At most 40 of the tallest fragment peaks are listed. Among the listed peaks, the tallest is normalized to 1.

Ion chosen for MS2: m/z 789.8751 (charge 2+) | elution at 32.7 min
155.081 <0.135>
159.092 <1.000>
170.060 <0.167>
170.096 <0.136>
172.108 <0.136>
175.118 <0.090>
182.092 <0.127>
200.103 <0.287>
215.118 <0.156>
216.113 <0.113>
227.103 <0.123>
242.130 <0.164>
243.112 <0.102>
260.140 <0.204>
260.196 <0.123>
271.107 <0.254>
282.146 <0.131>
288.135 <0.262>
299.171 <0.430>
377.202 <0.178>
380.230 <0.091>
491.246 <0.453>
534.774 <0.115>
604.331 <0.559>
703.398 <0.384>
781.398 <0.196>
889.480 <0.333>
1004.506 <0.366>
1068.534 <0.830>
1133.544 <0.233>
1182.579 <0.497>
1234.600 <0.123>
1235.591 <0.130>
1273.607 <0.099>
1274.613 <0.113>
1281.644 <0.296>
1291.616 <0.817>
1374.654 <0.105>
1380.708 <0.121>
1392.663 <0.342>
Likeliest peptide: WTGTEDWVLNTEK
Confidence in the match: near certain
Close rivals: none close
Molecular formula: C71H103N17O24
Theoretical neutral mass: 1577.7362 Da
Explained intensity: 53%
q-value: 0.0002
Measured neutral mass: 1577.736 Da
Order taken from the database: T11-K13
Matched peaks: 377.202 -> y3, 491.246 -> y4, 604.331 -> y5, 703.398 -> y6, 889.480 -> y7, 1004.506 -> y8, 1133.544 -> y9, 1234.600 -> y10, 1291.616 -> y11, 1392.663 -> y12, 288.135 -> b2, 1273.607 -> y11-H2O, 1374.654 -> y12-H2O, 260.140 -> a2, 159.092 -> Imm-W, 1274.613 -> y11-H2O isotope
Likely co-fragmented peptide: QAVVNPENTFFSVK (2+), giving 200.103 -> b2, 299.171 -> b3, 1068.534 -> y9, 1182.579 -> y10, 1281.644 -> y11, 1380.708 -> y12

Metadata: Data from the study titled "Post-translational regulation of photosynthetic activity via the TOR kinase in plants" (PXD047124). Sample from Nicotiana benthamiana. The sample: material: leaf; treatment: biotin labelling; time: 2 h; extract: streptavidin enrichment of biotinylated proteins. The proteins had been digested by trypsin. For these measurements the instrument was Q Exactive and fragmentation was done by HCD.